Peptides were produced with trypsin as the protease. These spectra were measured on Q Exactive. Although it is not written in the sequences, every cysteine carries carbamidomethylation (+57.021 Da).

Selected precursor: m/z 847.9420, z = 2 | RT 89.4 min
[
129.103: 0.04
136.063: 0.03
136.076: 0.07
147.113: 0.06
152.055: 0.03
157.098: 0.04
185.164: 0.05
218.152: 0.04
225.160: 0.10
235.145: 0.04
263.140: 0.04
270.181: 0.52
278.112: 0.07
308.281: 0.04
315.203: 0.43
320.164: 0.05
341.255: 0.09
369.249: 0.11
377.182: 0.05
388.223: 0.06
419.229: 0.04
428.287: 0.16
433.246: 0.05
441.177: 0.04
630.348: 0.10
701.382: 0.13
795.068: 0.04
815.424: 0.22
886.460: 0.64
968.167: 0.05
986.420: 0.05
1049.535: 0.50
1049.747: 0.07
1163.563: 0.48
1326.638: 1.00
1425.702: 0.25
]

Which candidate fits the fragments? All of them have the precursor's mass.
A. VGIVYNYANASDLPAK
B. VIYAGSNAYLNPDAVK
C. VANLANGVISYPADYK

A; VGIVYNYANASDLPAK. Compare the matched b and y ions: 15 for A, 1 for B and 1 for C.

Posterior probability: 0.99
Peak assignments:
- y1+ +K, 147.113
- y2+ +A, 218.152
- y3+ +P, 315.203
- y4+ +L, 428.287
- y6+ +SD, 630.348
- y7+ +A, 701.382
- y8+ +N, 815.424
- y9+ +A, 886.460
- y10+ +Y, 1049.535
- y11+ +N, 1163.563
- y12+ +Y, 1326.638
- y13+ +V, 1425.702
- b2+ +VG, 157.098
- b3+ +I, 270.181
- b4+ +V, 369.249
- a2+, 129.103
- a4+, 341.255
- internal VY-CO, 235.145
- internal VY, 263.140
- internal YN, 278.112
- internal VYN, 377.182
- internal GIVY, 433.246
- internal YNY, 441.177
- Imm-Y, 136.076